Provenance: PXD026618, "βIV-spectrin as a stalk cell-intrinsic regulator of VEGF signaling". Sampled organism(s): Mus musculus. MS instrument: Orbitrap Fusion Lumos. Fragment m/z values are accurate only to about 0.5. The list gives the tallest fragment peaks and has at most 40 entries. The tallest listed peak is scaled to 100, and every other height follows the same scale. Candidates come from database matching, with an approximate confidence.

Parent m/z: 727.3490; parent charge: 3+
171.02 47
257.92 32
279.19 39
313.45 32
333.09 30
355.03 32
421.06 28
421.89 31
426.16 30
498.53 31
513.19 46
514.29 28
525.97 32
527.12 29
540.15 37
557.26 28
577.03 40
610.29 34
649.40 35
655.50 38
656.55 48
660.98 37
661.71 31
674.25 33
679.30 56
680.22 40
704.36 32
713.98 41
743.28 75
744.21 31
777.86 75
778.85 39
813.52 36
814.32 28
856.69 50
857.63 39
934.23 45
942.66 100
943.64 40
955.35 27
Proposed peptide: no peptide assigned